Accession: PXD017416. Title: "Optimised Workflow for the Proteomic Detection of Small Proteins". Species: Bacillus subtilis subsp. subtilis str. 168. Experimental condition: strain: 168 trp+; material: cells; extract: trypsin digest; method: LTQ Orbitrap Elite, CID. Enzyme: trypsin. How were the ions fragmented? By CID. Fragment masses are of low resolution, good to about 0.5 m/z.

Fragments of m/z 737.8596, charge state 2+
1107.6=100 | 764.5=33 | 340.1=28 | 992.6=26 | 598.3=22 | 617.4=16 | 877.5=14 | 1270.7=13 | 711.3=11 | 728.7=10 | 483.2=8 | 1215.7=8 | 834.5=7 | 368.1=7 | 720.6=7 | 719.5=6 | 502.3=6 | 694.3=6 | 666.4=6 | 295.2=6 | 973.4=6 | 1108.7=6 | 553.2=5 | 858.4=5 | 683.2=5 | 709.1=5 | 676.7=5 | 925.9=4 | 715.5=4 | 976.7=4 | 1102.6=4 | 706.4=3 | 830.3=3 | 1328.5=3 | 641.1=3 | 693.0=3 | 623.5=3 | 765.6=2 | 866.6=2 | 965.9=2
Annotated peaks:
mz,ion
502.3,y4
617.4,y5 +D
764.5,y6 +F
877.5,y7 +L
992.6,y8 +D
1107.6,y9 +D
1270.7,y10 +Y
368.1,b2 +[Carbamidomethyl]-FY
483.2,b3 +D
598.3,b4 +D
711.3,b5 +L
858.4,b6 +F
973.4,b7 +D
1102.6,b8 +E
1215.7,b9 +L
1328.5,b10 +L
694.3,b5-NH3
340.1,a2
728.7,p-H2O++
765.6,y6 13C
1108.7,y9 13C
Best candidate: [Carbamidomethyl]-FYDDLFDELLK (85%)
Modifications: carbamidomethylation on the N-terminus
Calculated mass: 1473.7028 Da
Intensity explained: 80%
Bond coverage: 10 of 10
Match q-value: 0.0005
Protein: Aryl-phospho-beta-D-glucosidase BglH (bglH, P40740)
Position in protein: 108-118
Measured neutral mass: 1473.705 Da